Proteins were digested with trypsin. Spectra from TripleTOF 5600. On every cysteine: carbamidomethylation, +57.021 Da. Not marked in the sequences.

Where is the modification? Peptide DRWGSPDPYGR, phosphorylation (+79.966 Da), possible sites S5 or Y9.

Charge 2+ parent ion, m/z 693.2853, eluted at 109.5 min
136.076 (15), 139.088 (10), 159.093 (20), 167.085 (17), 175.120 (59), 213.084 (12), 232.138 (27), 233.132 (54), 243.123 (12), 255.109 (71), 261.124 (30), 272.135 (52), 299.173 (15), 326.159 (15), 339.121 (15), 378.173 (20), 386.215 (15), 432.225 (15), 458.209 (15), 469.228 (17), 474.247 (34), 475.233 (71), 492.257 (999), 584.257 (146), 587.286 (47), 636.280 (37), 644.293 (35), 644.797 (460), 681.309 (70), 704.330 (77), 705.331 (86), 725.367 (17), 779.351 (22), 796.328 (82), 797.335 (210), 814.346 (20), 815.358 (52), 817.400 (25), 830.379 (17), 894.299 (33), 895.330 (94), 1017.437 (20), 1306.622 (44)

Looking at y4 at 492.257, y6 at 704.330 and b7 at 894.299, the match is with S5, not with Y9. The site is S5, and the peptide is written DRWGS(+79.97)PDPYGR.

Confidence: secure, 99%
Fragment assignments: 136.076 Y immonium, 159.093 W immonium, 175.120 y1, 213.084 int PD, 232.138 y2, 255.109 b2-17, 272.135 b2, 378.173 y3-17, 458.209 b3, 475.233 y4-17, 492.257 y4, 584.257 b5-98, 644.293 precursor-98^2, 681.309 b6-98, 704.330 y6, 796.328 b7-98, 830.379 y8-98, 894.299 b7